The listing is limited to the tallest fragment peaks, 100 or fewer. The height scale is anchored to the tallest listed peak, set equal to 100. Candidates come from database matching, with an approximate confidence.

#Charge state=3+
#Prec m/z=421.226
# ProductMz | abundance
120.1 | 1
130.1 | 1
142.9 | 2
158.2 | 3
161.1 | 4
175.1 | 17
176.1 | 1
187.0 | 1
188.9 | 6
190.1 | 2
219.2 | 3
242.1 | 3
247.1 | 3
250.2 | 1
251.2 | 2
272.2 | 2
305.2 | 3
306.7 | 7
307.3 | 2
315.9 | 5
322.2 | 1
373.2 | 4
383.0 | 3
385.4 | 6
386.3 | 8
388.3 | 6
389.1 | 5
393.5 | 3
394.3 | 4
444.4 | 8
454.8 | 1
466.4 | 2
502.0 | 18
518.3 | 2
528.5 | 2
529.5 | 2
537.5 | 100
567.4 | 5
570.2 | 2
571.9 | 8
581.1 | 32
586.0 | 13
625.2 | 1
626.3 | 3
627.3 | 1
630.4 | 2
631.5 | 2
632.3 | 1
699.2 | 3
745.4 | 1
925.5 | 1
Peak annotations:
y3 +IKK: 388.3
y5 +EI: 630.4
y5²⁺: 315.9
y6²⁺ +D: 373.2
y8²⁺ +AA: 444.4
y9²⁺ +D: 502.0
y10²⁺ +A: 537.5
y11²⁺ +S: 581.1
b2 +TS: 188.9
y11-H2O²⁺: 571.9
b3-H2O: 242.1
a2: 161.1
First choice: TSADAADEIIKK
P(correct): 99%
Formula: C53H92N14O21 | Calculated monoisotopic mass: 1260.6561 Da | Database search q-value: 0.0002 | Neutral mass: 1260.656 Da | Stretches of unproven order: E8-I9, I10-K12

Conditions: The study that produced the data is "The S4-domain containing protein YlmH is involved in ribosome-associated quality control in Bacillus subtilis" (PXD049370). Organism of origin: Bacillus subtilis subsp. subtilis str. 168. The study looks for new ribosome rescue factors in Bacillus subtilis and identifies YlmH as a ribosome-associated quality control factor. Proteomics of anti-FLAG pull-downs (YlmH-FLAG, other tagged proteins and an untagged control) confirmed that YlmH co-purifies with 50S ribosomal subunit proteins. The peptides result from digestion with trypsin. Run on Q Exactive Plus. MS2 resolution: low (0.5 m/z tolerance).